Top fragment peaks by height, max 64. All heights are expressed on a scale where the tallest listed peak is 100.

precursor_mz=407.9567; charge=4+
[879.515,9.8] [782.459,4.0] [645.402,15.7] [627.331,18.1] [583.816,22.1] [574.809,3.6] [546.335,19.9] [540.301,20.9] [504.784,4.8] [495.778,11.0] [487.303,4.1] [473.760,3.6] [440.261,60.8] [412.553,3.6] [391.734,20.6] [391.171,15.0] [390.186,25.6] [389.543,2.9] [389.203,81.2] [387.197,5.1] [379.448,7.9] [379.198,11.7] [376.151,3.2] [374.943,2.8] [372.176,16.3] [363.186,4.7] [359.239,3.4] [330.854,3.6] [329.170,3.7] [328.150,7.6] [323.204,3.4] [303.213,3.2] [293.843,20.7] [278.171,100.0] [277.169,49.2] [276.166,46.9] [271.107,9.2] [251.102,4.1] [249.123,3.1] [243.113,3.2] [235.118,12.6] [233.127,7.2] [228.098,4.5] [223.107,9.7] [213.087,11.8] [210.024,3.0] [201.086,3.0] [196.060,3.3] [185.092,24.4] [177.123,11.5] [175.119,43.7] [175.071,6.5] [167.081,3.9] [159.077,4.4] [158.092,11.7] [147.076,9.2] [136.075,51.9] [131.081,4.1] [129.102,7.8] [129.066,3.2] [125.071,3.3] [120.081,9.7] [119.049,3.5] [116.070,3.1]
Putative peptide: DPYSSAEPHVSGVKR, 99%
Chemical formula: C70H109N21O24; Calculated monoisotopic mass: 1627.7954 Da; Intensity explained: 50%; Backbone bonds with an ion: 12 of 14; Protein match: Transcription intermediary factor 1-beta (TRIM28, Q13263); Location: 456-470; Precursor neutral mass: 1627.798 Da; Peptide ends: one end was not made by the enzyme
Ions assigned: y8(2+) = 440.261, imm(Y) = 136.075, y1 = 175.119, a2 = 185.092, y11(2+) = 583.816, y10(2+) = 540.301, y8(3+) = 293.843, y7(2+) = 391.734, y5 = 546.335, y12(2+) = 627.331, y6 = 645.402, internal-PH = 235.118, b2 = 213.087, y14(4+) = 379.198, y1-NH3 = 158.092, y9-H2O(2+) = 495.778, y8 = 879.515, internal-YS-CO = 223.107, internal-SS-CO = 147.076, y14(4+)+i = 379.448, internal-SS = 175.071, y9(2+) = 504.784, internal-SA = 159.077, internal-SA-CO = 131.081, internal-YS = 251.102, y7 = 782.459, y11-H2O(2+) = 574.809, y6(2+) = 323.204, y2 = 303.213, b3 = 376.151, internal-AE = 201.086, y11(3+) = 389.543

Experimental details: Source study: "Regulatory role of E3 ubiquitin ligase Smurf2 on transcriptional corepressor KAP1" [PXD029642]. Organism of origin: Homo sapiens. Conditions of this sample: strain: HEK293T; material: cells; genotype: FLAG-KAP1 overexpression. The protease here was trypsin. Note that the data were acquired on Q Exactive with HCD fragmentation.